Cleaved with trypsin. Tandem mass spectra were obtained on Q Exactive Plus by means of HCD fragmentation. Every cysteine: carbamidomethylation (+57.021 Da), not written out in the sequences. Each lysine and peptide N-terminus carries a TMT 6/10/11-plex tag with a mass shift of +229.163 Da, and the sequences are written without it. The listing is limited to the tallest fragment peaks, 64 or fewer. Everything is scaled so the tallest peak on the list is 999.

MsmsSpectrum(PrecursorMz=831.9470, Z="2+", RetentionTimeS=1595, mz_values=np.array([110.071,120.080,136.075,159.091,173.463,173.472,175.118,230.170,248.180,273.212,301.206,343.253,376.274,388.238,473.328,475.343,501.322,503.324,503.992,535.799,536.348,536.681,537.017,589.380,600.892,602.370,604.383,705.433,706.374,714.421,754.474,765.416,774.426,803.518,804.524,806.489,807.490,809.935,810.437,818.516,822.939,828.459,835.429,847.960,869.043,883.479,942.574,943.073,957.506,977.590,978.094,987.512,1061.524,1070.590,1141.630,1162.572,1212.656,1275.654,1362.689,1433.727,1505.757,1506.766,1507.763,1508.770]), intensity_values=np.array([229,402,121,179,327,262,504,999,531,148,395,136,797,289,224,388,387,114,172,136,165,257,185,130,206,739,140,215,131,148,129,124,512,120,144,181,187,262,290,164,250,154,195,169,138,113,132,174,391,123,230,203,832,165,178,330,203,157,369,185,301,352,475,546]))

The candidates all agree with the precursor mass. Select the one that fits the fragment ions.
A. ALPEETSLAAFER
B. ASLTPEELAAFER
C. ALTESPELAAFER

ASLTPEELAAFER, labeled B.

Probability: 99%
Fragment annotation:
ion	m/z
immonium F	120.080
y1	175.118
whole tag	230.170
a1	273.212
b1	301.206
b2	388.238
a3	473.328
b3	501.322
b4	602.370
prec-H2O++	822.939
b6	828.459
y7	835.429
b7	957.506
y9	1061.524
b8	1070.590
b9	1141.630
y10	1162.572
b10	1212.656
y11	1275.654
y12	1362.689